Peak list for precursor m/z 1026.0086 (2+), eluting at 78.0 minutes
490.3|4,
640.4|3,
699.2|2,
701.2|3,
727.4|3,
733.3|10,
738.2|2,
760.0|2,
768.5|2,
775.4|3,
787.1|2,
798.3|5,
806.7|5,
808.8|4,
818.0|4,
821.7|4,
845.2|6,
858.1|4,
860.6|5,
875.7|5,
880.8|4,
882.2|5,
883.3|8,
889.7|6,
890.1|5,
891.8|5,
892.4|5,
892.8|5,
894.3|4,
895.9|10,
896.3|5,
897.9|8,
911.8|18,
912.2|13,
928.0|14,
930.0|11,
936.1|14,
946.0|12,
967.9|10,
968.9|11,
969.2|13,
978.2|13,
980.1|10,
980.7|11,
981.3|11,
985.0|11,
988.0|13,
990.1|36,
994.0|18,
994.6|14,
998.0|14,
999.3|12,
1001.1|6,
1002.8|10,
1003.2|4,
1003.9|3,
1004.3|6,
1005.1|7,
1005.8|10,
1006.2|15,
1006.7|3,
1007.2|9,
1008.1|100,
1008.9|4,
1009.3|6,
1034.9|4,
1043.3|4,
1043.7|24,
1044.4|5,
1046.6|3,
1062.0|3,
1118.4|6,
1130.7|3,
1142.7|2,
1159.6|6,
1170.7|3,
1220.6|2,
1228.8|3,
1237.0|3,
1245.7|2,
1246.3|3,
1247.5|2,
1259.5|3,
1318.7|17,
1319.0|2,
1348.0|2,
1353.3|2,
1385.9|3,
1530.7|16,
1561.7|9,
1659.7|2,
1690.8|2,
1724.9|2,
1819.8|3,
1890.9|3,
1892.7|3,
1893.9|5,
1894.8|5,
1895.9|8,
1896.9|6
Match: [+304.2071]-SEPDAELLSSLDEEGR
Confidence in the match: 90%
Modified residues: a TMTpro tag on the N-terminus
Elemental formula: C79[13C]7H140N20[15N]2O35
Calculated monoisotopic mass: 2050.0027 Da
Error: -0.0 ppm
Intensity explained: 10%
Source protein: Lysine--tRNA ligase (lysS, A0A291QD73)
Residues: 482-497
Precursor neutral mass: 2050.003 Da
Fragment matches: 1318.7: y12, 1530.7: y14, 733.3: b4, 1561.7: b12, 1159.6: b8, 892.4: y8, 490.3: y4, 1819.8: b14, 1046.6: b7, 1228.8: b9-18, 1690.8: b13, 1659.7: y15

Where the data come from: In terms of species, the sample is from Streptomyces formicae. Conditions of this sample: material: whole-cell biomass; medium: SFM agar; time: 5 days growth. Proteins were proteolysed with trypsin. Fragment spectra were generated by CID and measured on Orbitrap Eclipse. Fragment tolerance: 0.5 m/z.